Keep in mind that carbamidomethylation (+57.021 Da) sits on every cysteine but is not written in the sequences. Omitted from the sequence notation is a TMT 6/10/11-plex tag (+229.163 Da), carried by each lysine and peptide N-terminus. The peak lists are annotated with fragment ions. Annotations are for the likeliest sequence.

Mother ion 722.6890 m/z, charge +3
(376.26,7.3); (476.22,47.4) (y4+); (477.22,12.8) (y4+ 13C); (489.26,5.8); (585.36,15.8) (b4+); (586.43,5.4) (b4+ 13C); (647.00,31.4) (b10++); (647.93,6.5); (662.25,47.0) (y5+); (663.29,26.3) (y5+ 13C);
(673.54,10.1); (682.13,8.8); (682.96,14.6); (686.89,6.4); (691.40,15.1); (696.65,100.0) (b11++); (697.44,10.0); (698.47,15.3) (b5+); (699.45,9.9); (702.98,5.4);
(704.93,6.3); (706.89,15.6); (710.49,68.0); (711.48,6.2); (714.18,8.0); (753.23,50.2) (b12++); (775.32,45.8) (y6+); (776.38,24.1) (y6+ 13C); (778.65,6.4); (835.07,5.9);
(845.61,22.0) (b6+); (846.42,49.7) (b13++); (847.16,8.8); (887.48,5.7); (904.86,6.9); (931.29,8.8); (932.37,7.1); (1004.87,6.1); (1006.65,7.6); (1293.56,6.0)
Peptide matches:
1. AQGVLFDCDGVLWN[Deamidated]GER, 0.85
Modifications: deamidation on N14; Molecular formula: C92[13C]4H145N24[15N]O30S; Matched intensity: 64%; Protein's organism: Homo sapiens; Neutral mass: 2165.045 Da; Order taken from the database: A1-V4, D7-G10, N14-R17

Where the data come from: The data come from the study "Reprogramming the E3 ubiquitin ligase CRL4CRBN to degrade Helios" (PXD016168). The sample originates from Homo sapiens. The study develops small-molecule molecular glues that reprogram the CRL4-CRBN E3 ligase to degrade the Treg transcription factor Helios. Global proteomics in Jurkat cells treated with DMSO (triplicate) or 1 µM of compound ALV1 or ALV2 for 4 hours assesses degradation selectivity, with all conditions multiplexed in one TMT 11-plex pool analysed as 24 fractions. Conditions of this sample: run type: fraction series; strain: Jurkat; material: cells; health: T-cell acute lymphoblastic leukemia cell line; time: 4 hours; tmt channels: vehicle (DMSO) x3, ALV1 1 µM, ALV2 1 µM; fraction: 2. Protease used: trypsin. Mass spectrometer Orbitrap Fusion Lumos, fragmentation CID. Low-resolution MS/MS; allow 0.5 m/z on fragment masses.